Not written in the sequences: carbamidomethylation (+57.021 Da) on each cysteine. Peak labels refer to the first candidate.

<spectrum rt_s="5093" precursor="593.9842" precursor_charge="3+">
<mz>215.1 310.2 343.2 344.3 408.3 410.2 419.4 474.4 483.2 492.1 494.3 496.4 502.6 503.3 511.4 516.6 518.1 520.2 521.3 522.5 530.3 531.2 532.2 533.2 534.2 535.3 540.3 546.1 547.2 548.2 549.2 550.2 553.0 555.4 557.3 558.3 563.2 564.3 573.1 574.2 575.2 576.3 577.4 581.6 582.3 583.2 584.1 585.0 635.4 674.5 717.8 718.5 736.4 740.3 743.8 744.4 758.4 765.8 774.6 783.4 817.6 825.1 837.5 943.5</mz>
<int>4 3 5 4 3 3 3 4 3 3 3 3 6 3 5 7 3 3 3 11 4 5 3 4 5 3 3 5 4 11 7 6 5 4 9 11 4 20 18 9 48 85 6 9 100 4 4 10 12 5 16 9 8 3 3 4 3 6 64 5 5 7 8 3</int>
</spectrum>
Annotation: 215.1 b2, 310.2 b3-H2O, 522.5 y4, 530.3 b5, 564.3 b11-H2O²⁺, 573.1 b11²⁺, 635.4 y5, 718.5 y6-H2O or y13-NH3²⁺, 736.4 y6, 758.4 b7, 774.6 y14-H2O²⁺, 837.5 y7, 943.5 b9
Interpretation: LTISDDLGQTTLEVFK
How sure: 99%
Modified residues: none | Elemental formula: C79H130N18O28 | Calculated monoisotopic mass: 1778.9302 Da | Mass error: +0.3 ppm | Cleavages seen: 7 of 15 | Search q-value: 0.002 | Observed mass: 1778.931 Da | Order taken from the database: L1-T2, I3-D5, D6-L7, G8-Q9, E13-K16

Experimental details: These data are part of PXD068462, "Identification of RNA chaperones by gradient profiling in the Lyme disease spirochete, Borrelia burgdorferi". The sample was sourced from Borreliella burgdorferi. Gradient profiling of Borrelia burgdorferi lysate on a glycerol gradient to find RNA-binding proteins that co-sediment with small RNAs and nascent mRNAs. Proteins in each gradient fraction of one lysate were identified by label-free LC-MS/MS; candidate proteins were then tested for RNA chaperone activity in vitro. Recorded for this sample: run type: fraction series; strain: B31-5A4; material: cell lysate; medium: BSK-II medium; extract: glycerol gradient 10-40% fraction; fraction: fraction 3. Cleavage enzyme: trypsin. Fragmentation by CID; spectra measured on LTQ Orbitrap Velos. Fragments were measured at unit resolution, so match them within 0.5 m/z.